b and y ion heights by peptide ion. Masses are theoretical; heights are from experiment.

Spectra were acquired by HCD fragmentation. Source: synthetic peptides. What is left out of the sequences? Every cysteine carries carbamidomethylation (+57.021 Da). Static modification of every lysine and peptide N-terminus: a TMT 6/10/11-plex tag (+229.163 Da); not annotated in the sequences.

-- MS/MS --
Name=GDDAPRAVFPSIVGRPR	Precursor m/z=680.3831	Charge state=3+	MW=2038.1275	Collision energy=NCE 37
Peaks
175.119 <21> "y1"
272.172 <29> "y2"
287.192 <3> "b1"
402.219 <32> "b2"
421.222 <23> "b6^2"
428.273 <3> "y3"
441.269 <12> "y8^2"
456.740 <4> "b7^2"
485.294 <4> "y4"
506.275 <8> "b8^2"
514.804 <4> "y9^2"
517.246 <100> "b3"
579.809 <12> "b9^2"
584.363 <4> "y5"
588.283 <31> "b4"
599.856 <2> "y11^2"
671.851 <14> "b11^2"
697.447 <2> "y6"
726.433 <6> "y13^2"
728.393 <10> "b12^2"
761.952 <37> "y14^2"
777.927 <6> "b13^2"
784.479 <5> "y7"
806.438 <6> "b14^2"
819.465 <8> "y15^2"
876.979 <2> "y16^2"
881.532 <12> "y8"
933.015 <11> "b16^2"
1028.600 <3> "y9"
1127.668 <2> "y10"
1198.705 <2> "y11"

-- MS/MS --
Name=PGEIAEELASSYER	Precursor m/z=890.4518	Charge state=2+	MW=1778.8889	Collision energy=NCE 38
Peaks
175.119 <100> "y1"
304.162 <7> "y2"
384.244 <24> "b2"
467.225 <8> "y3"
513.287 <97> "b3"
554.257 <14> "y4"
626.371 <46> "b4"
641.289 <14> "y5"
697.408 <39> "b5"
712.326 <16> "y6"
825.410 <34> "y7"
826.451 <52> "b6"
954.453 <27> "y8"
955.493 <83> "b7"
1068.578 <24> "b8"
1083.495 <14> "y9"
1139.615 <15> "b9"
1154.532 <28> "y10"
1226.647 <6> "b10"
1267.616 <23> "y11"
1313.679 <3> "b11"
1396.659 <6> "y12"
1453.681 <11> "y13"

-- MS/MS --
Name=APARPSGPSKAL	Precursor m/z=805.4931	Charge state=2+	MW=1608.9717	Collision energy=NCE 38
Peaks
301.207 <100> "b1"
398.260 <3> "b2"
469.297 <6> "b3"
493.298 <3> "y8^2"
525.798 <3> "b9^2"
560.397 <7> "y3"
571.348 <7> "y9^2"
625.398 <37> "b4"
655.393 <45> "y11^2"
704.427 <60> "b10^2"
739.946 <53> "b11^2"
744.482 <13> "y5"
801.503 <17> "y6"
809.483 <5> "b6"
866.505 <5> "b7"
888.535 <5> "y7"
985.588 <64> "y8"
1050.589 <5> "b9"
1309.779 <36> "y11"

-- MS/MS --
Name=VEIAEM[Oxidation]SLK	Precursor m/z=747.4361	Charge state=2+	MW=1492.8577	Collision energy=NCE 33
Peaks
329.239 <80> "b1"
376.276 <73> "y1"
458.281 <100> "b2"
489.360 <28> "y2"
571.365 <53> "b3"
576.392 <32> "y3"
642.402 <37> "b4"
723.427 <9> "y4"
771.445 <35> "b5"
852.470 <6> "y5"
918.480 <3> "b6"
923.507 <11> "y6"
1005.512 <3> "b7"
1036.591 <8> "y7"
1118.596 <2> "b8"
1165.634 <5> "y8"

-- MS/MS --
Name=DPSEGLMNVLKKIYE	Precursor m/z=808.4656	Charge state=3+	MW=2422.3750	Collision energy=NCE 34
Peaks
311.124 <2> "y2"
345.197 <100> "b1"
442.250 <2> "b2"
529.282 <3> "b3"
569.865 <5> "y5^2"
626.407 <9> "y6^2"
675.942 <6> "y7^2"
715.346 <7> "b5"
732.963 <6> "y8^2"
781.466 <9> "y4"
798.483 <7> "y9^2"
821.966 <11> "b11^2"
828.430 <10> "b6"
883.536 <7> "y11^2"
948.057 <2> "y12^2"
959.471 <4> "b7"
991.573 <1> "y13^2"
1000.594 <1> "b12^2"
1040.100 <39> "y14^2"
1073.513 <5> "b8"
1138.724 <5> "y5"
1172.582 <2> "b9"
1251.808 <5> "y6"
1464.919 <2> "y8"

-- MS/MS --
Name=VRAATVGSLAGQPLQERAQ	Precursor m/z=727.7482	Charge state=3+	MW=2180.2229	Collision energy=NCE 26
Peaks
147.076 <10> "y1"
329.239 <2> "b1"
374.215 <3> "y3"
414.269 <4> "b6^2"
421.230 <31> "y7^2"
442.779 <3> "b7^2"
485.259 <2> "y8^2"
486.295 <16> "b8^2"
503.257 <5> "y4"
513.770 <2> "y9^2"
542.837 <36> "b9^2"
549.289 <4> "y10^2"
578.356 <51> "b10^2"
605.831 <2> "y11^2"
606.867 <19> "b11^2"
631.316 <11> "y5"
670.896 <100> "b12^2"
744.400 <6> "y6"
775.964 <4> "b14^2"
839.994 <3> "b15^2"
841.453 <80> "y7"
904.515 <5> "b16^2"
969.511 <4> "y8"
971.584 <7> "b8"
1026.533 <22> "y9"
1084.668 <5> "b9"
1097.570 <10> "y10"
1155.705 <4> "b10"
1210.654 <3> "y11"
1212.726 <3> "b11"
1340.785 <7> "b12"